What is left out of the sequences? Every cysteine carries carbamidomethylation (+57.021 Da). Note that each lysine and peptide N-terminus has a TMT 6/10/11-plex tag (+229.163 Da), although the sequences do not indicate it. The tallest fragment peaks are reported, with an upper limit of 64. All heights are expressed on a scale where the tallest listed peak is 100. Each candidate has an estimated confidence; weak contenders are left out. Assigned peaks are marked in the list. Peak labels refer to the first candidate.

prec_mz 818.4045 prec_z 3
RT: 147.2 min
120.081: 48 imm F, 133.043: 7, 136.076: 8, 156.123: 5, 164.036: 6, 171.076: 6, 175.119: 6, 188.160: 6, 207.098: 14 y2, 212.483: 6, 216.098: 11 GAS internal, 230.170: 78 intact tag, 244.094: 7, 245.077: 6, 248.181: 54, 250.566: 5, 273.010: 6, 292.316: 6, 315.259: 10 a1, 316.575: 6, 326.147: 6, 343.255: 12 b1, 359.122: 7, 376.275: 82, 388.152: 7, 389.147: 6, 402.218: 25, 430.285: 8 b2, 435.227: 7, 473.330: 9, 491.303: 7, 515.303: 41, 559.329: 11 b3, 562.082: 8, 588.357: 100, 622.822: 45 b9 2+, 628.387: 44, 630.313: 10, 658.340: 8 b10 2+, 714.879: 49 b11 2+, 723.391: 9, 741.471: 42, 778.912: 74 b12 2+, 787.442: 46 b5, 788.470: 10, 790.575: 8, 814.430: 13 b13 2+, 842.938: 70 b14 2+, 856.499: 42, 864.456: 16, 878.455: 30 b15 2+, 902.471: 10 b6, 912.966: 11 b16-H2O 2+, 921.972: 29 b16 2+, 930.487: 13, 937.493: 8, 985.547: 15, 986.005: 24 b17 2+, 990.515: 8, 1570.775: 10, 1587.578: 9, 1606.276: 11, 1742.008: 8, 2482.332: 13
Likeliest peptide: LSELDDRADALQAGASQFETS, high, 99%
Mods: only the fixed ones; Calculated monoisotopic mass: 2452.1921 Da; Backbone bonds with an ion: 15 of 20; Measured neutral mass: 2452.192 Da

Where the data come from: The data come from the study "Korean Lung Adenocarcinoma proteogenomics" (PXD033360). organism=Homo sapiens. Sample details: material: lung tissue; clinical group: never-smoker lung adenocarcinoma without EGFR or ALK alteration; extract: tryptic peptides, high-pH reversed-phase fraction, global proteome; fraction: 12. The proteins had been digested by trypsin. The peptide ions were fragmented by HCD; the mass spectrometer was Q Exactive.